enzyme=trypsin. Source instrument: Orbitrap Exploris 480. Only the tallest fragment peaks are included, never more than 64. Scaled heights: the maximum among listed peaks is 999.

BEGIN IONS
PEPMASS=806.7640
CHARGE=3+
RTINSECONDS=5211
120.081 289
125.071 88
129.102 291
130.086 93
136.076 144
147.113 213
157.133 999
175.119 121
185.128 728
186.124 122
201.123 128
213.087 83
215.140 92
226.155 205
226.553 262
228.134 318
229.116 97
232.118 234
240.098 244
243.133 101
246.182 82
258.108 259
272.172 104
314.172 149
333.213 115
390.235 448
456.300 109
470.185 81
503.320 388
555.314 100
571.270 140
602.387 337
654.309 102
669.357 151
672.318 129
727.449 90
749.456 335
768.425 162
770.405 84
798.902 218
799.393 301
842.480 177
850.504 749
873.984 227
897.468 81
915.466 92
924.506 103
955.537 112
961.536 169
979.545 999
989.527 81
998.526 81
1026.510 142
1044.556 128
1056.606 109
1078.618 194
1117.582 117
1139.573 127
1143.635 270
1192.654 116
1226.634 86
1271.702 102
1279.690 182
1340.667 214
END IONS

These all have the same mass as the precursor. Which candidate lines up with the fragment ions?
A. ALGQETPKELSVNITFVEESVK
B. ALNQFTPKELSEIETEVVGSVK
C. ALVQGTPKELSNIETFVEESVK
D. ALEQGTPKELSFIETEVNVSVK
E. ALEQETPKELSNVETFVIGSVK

It is E, ALEQETPKELSNVETFVIGSVK. b and y ions matched to peaks: 5 for A, 6 for B, 6 for C, 6 for D and 23 for E.

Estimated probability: 0.99
Peak assignments: 147.113 = y1 +K, 246.182 = y2 +V, 333.213 = y3 +S, 390.235 = y4 +G, 503.320 = y5 +I, 602.387 = y6 +V, 749.456 = y7 +F, 850.504 = y8 +T, 979.545 = y9 +E, 1078.618 = y10 +V, 1192.654 = y11 +N, 1279.690 = y12 +S, 873.984 = y16^2, 924.506 = y17^2 +T, 1117.582 = y20^2 +EQE, 185.128 = b2 +AL, 314.172 = b3 +E, 571.270 = b5 +QE, 672.318 = b6 +T, 897.468 = b8 +PK, 1026.510 = b9 +E, 1226.634 = b11 +LS, 1340.667 = b12 +N, 129.102 = y1-H2O, 130.086 = y1-NH3, 961.536 = y9-H2O, 1044.556 = y19-NH3^2, 654.309 = b6-H2O, 157.133 = a2, 201.123 = LS internal, 215.140 = LE-CO internal, 226.155 = PK internal, 240.098 = EQ-H2O internal, 243.133 = LE internal, 258.108 = EQ internal, 555.314 = PKELS internal, 669.357 = PKELSN internal, 120.081 = immonium F